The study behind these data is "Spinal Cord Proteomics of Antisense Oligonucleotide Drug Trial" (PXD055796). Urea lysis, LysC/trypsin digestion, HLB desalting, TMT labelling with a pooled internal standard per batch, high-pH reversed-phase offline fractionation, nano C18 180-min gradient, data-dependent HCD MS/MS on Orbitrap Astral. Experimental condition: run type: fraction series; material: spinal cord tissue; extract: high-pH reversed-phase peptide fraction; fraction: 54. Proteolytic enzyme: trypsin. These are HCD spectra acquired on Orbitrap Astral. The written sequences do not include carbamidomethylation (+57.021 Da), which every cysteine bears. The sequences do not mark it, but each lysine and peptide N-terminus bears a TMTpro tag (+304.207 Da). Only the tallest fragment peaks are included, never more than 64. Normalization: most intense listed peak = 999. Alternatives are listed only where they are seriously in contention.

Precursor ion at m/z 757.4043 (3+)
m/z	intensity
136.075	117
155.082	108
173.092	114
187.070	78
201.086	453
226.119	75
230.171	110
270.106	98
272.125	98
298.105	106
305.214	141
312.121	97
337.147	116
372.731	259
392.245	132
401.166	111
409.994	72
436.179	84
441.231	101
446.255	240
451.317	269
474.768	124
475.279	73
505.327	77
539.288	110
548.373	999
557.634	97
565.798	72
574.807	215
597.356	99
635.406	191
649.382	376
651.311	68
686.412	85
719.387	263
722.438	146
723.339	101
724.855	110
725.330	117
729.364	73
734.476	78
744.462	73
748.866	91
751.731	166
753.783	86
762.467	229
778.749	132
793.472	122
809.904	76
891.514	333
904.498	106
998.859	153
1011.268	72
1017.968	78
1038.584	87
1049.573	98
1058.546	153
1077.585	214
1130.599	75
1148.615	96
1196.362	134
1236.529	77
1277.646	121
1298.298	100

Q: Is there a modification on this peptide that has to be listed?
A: No, none.

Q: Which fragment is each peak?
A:
451.317,y1 +K
548.373,y2 +P
635.406,y3 +S
722.438,y4 +S
793.472,y5 +A
392.245,b1 +S
505.327,b2 +L
649.382,b4 +GS
762.467,b5 +L
891.514,b6 +E
1077.585,b8 +GE
1148.615,b9 +A
1277.646,b10 +E
904.498,y6-H2O
744.462,b5-H2O
1130.599,b9-H2O
734.476,a5
1049.573,a8
751.731,precursor-NH3³⁺
272.125,int AEA
401.166,int EAEA
305.214,whole tag

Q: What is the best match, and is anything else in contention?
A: SLGSLEGEAEAEASSPK
Match probability: 99%

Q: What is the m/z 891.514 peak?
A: The m/z 891.514 peak is b6, meaning the first 6 residues (SLGSLE), charge 1+.

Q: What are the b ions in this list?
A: b1, b2, b4, b5, b6, b8, b9 and b10.

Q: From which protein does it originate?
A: Neuroblast differentiation-associated protein AHNAK (AHNAK, Q09666), residues 5749 to 5765.